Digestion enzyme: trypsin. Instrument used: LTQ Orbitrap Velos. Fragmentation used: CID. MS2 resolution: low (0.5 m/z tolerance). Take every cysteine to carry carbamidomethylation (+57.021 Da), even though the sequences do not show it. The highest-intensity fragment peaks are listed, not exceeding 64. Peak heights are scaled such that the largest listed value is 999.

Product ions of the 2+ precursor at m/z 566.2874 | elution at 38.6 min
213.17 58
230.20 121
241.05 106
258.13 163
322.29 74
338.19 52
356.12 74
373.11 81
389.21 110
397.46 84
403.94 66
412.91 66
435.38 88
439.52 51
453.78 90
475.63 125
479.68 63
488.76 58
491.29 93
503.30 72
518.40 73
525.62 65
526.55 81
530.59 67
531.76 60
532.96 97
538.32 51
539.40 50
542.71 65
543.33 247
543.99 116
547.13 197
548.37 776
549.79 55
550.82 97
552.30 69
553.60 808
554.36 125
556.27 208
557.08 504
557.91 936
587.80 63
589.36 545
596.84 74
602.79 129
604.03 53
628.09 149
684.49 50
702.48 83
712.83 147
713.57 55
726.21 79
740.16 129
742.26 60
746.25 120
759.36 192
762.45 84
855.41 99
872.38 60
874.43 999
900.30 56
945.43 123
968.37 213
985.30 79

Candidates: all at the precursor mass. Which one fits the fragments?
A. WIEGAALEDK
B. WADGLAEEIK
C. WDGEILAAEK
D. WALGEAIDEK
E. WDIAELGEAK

The peptide is WADGLAEEIK (B). Matched b and y ion counts: 4 for A, 12 for B, 4 for C, 6 for D and 3 for E.

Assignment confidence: 0.99
Assignments:
mz,ion
230.20,a2
258.13,b2
356.12,b3-NH3
373.11,b3
389.21,y3
518.40,y4
543.33,b5
557.08,p-H2O^2
589.36,y5
684.49,y6-H2O
702.48,y6
759.36,y7
872.38,b8
874.43,y8
945.43,y9